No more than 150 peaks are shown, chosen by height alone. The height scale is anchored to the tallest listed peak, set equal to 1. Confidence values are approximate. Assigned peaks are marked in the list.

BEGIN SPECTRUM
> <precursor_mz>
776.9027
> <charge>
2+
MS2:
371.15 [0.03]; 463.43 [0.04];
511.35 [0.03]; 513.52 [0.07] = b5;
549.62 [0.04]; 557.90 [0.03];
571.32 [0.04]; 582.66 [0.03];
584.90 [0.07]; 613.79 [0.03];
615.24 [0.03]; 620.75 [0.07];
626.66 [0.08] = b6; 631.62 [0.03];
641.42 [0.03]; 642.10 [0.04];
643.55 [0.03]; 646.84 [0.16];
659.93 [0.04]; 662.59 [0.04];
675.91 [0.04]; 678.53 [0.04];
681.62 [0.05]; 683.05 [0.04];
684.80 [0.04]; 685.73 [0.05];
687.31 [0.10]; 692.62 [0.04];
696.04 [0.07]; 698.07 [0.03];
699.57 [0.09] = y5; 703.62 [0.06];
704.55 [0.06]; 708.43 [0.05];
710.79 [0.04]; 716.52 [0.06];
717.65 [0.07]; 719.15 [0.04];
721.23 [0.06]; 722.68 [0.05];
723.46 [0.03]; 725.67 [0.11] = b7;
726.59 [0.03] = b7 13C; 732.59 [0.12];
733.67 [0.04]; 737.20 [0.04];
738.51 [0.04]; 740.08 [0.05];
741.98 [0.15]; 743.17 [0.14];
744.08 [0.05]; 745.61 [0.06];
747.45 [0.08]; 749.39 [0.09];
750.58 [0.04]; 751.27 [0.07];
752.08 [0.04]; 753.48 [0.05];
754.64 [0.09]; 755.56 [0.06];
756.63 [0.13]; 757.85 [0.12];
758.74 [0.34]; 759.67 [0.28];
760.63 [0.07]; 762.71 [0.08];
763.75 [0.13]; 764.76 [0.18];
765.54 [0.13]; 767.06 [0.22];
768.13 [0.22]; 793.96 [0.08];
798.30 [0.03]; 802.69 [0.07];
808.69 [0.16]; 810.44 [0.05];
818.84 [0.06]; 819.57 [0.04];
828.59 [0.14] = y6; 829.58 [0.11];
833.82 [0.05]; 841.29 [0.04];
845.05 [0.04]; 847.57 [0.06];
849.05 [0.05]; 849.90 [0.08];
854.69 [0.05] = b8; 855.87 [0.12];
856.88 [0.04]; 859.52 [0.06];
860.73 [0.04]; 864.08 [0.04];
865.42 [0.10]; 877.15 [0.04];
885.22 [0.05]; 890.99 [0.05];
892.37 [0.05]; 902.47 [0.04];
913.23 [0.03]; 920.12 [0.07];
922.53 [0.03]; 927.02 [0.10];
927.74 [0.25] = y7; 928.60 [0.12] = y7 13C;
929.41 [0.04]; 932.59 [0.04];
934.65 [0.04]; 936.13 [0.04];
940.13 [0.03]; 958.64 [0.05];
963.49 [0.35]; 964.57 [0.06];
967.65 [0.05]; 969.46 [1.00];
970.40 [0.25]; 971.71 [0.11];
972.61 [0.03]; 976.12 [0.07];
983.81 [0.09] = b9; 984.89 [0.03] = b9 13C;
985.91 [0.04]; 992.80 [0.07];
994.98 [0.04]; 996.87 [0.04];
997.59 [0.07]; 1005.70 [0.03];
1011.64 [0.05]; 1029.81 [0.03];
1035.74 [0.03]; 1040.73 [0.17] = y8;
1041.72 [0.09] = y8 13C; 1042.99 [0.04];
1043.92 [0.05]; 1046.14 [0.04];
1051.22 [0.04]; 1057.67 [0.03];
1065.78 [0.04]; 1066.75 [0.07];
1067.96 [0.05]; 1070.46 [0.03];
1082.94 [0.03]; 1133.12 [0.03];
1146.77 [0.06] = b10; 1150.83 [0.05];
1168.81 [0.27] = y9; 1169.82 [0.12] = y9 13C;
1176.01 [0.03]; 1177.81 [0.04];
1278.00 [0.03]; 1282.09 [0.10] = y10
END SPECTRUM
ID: SALIQLVEEYMEK
Match probability: 90%
PTMs: none
Theoretical neutral mass: 1551.7854 Da
Mass error: +3.5 ppm
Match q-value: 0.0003
Source protein: Alkyl hydroperoxide reductase subunit C/ Thiol specific antioxidant domain-containing protein (SELMODRAFT_118949, D8SK76)
Order taken from the database: S1-L3, M11-K13

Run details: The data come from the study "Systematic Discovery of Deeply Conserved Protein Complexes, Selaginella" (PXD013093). Sample species: Selaginella moellendorffii. Recorded for this sample: run type: fraction series; material: green tissue; extract: native protein extract, size exclusion chromatography; fraction: SEC fraction 04. The sample was digested using trypsin. Instrument used: Orbitrap Fusion Lumos. MS2 resolution: low (0.5 m/z tolerance).